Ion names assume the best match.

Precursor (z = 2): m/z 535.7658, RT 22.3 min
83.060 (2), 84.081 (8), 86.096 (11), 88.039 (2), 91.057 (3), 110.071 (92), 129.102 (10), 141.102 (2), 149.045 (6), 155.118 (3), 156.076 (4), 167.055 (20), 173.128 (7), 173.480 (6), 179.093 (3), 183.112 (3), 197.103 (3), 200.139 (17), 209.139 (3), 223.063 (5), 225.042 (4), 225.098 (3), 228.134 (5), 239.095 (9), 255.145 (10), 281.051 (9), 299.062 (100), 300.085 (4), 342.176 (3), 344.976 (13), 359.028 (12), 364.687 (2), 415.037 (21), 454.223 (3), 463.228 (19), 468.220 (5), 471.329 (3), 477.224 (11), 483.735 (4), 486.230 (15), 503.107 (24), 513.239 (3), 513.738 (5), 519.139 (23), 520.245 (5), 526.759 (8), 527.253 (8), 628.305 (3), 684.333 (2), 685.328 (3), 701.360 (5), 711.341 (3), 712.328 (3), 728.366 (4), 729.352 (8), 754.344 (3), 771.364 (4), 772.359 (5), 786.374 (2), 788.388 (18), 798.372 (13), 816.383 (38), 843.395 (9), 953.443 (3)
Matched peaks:
255.145,y2 +HV
342.176,y3 +S
728.366,y6 +RET
364.687,y6(2+)
843.395,y7 +D
228.134,b2 +NI
628.305,b5 +DRE
729.352,b6 +T
816.383,b7 +S
953.443,b8 +H
477.224,b8(2+)
711.341,b6-18
712.328,b6-17
798.372,b7-18
468.220,b8-18(2+)
200.139,a2
701.360,a6
788.388,a7
526.759,precursor-18(2+)
527.253,precursor-17(2+)
86.096,immonium L/I
88.039,immonium D
110.071,immonium H
Peptide matches:
  NIDRETSHV, 0.99
Modifications: none; Formula: C43H71N15O17; Theoretical neutral mass: 1069.5152 Da; Precursor error: +1.7 ppm; Backbone bonds with an ion: 6 of 8; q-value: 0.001; Taxon: Homo sapiens; Precursor neutral mass: 1069.517 Da; Order not shown by the fragments: N1-I2, R4-E5

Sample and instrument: The sample was sourced from Homo sapiens. Sample details: run type: fraction series; strain: SK-N-MC expressing HLA-A*02:01; material: cells; health: Ewing sarcoma; treatment: interferon gamma; dose: 100 IU/mL; time: 24 h; extract: HLA class I peptides (bb7.2 immunoprecipitation); fraction: 9. Prep note: protease digestion skipped. The mass spectrometer used was Orbitrap Fusion, with HCD as the fragmentation method.